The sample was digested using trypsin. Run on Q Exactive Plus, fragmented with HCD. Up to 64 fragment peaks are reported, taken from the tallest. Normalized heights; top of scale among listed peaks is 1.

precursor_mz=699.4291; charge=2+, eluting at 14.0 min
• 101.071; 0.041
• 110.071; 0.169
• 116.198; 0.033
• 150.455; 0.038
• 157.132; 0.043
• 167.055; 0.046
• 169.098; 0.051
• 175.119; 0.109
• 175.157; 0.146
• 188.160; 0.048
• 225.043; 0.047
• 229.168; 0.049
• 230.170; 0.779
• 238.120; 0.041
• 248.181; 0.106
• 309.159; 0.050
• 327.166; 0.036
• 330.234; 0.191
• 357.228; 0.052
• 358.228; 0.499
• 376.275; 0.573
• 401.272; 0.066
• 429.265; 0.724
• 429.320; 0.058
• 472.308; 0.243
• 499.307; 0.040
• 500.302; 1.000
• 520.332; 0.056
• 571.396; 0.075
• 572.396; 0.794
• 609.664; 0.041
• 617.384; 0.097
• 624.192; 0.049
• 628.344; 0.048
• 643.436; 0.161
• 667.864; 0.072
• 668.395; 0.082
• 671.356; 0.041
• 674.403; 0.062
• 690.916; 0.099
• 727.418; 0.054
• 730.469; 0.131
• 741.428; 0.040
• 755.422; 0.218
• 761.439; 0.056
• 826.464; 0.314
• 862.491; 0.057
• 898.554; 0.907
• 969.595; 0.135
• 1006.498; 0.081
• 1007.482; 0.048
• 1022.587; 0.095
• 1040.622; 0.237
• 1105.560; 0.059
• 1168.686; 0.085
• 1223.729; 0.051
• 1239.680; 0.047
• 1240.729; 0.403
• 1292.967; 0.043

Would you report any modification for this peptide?
Yes, the following: a TMT 6/10/11-plex tag on the N-terminus and a TMT 6/10/11-plex tag on K10.

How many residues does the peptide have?
Number of residues: 10.

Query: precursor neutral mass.
Multiplying (m/z − 1.00728) by 2 gives a neutral mass of 1396.844 Da.

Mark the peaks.
101.07 immonium Q | 169.10 internal AP | 230.17 intact tag | 327.17 internal APAS | 330.23 a1 | 357.23 y5-NH3 2+ | 358.23 b1 | 376.28 y1 | 401.27 a2 | 429.27 b2 | 472.31 a3 | 500.30 b3 | 572.40 y3 | 643.44 y4 | 668.40 b5 | 690.92 precursor-NH3 2+ | 730.47 y5 | 755.42 b6 | 826.46 b7 | 898.55 y7 | 969.60 y8 | 1022.59 b9 | 1040.62 y9

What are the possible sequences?
[TMT6plex]-QAAPASAPVK[TMT6plex] [0.99]

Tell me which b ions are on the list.
b1, b2, b3, b5, b6, b7 and b9.